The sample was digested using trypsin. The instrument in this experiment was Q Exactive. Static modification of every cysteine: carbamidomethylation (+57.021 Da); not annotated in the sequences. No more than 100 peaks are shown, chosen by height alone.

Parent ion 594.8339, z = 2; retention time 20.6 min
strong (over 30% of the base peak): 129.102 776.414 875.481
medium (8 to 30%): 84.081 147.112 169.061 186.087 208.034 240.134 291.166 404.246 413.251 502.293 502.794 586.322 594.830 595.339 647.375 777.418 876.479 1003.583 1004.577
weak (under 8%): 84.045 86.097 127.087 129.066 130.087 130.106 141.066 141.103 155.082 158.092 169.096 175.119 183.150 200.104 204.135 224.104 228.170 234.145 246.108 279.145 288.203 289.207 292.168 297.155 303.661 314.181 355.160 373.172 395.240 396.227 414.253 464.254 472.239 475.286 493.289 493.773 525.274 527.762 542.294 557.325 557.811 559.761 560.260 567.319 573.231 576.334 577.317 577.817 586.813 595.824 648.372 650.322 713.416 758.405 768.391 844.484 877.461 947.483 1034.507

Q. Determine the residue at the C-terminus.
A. Lysine, i.e. K.

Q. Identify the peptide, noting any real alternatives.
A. GQKVEATAIGSK - confident

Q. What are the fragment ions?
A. {"147.112": "y_1", "234.145": "y_2", "291.166": "y_3", "404.246": "y_4", "475.286": "y_5", "576.334": "y_6", "647.375": "y_7", "776.414": "y_8", "875.481": "y_9", "1003.583": "y_10", "502.293": "y_10++", "186.087": "b_2", "314.181": "b_3", "413.251": "b_4", "542.294": "b_5", "129.102": "y_1-H2O", "130.087": "y_1-NH3", "758.405": "y_8-H2O", "493.289": "y_10-H2O++", "493.773": "y_10-NH3++", "557.811": "y_11-NH3++", "169.061": "b_2-NH3", "297.155": "b_3-NH3", "395.240": "b_4-H2O", "396.227": "b_4-NH3", "768.391": "b_8-NH3", "158.092": "a_2", "586.322": "p-NH3++", "594.830": "p++", "228.170": "int(KV)", "373.172": "int(EATA)", "84.045": "immonium E-H2O", "84.081": "immonium K-NH3", "86.097": "immonium L/I", "130.106": "y_1-H2O iso1", "292.168": "y_3 iso1", "414.253": "b_4 iso1", "502.794": "y_10++ iso1", "777.418": "y_8 iso1", "876.479": "y_9 iso1"}

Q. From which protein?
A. ATP synthase gamma chain (atpG, A0A0J5WK63, Burkholderia cepacia), residues 111 to 122.

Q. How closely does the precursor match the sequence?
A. By calculation the m/z is 594.8328, which means an error of +1.9 ppm.

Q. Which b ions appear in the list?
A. b2, b3, b4 and b5.